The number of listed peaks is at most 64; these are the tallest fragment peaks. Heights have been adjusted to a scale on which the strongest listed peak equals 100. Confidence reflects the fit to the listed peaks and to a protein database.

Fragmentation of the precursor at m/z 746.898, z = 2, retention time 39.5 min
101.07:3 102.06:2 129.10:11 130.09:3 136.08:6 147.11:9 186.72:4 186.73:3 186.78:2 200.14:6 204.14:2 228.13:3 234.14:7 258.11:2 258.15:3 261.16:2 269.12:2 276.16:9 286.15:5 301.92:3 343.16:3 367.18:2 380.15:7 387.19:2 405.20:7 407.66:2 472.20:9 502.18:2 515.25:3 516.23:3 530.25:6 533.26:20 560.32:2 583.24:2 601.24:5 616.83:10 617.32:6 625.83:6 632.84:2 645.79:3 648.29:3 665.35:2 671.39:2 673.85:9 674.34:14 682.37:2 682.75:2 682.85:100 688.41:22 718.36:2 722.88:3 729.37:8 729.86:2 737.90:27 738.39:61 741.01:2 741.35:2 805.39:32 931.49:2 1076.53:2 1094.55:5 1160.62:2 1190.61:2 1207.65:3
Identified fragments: 147.11 = y(1) +K; 261.16 = y(2) +N; 688.41 = y(6); 931.49 = y(8) +QD; 1094.55 = y(9) +Y; 1207.65 = y(10) +I; 682.37 = y(11)^2+ +R; 286.15 = b(2) +[Acetyl]-SR; 805.39 = b(6); 1076.53 = b(9) +SAL; 616.83 = b(10)^2+ +R; 673.85 = b(11)^2+ +N; 129.10 = y(1)-18; 130.09 = y(1)-17; 671.39 = y(6)-17; 1190.61 = y(10)-17; 269.12 = b(2)-17; 530.25 = b(9)-17^2+; 102.06 = a(1); 737.90 = precursor-18^2+; 738.39 = precursor-17^2+; 387.19 = internal DSAL; 101.07 = imm. Q; 136.08 = imm. Y
Proposed peptides:
  [Acetyl]-SRIYQDSALRNK (prob. 99%)
Mods: acetylation on the N-terminus
Formula: C63H105N21O21
Explained intensity: 46%
Bond coverage: 8 of 11
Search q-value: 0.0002
Source protein: Arpin (Arpin, Q9D0A3)
Order taken from the database: Q5-D6, S7-L9

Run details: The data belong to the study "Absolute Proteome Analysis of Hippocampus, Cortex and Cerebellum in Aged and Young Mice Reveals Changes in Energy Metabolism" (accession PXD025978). Species sampled: Mus musculus. Sample details: strain: C57BL/10J; extract: SDS lysate, MED FASP LysC and trypsin digest. The enzyme used for digestion was trypsin. The spectra come from Q Exactive HF, and fragmentation was by HCD.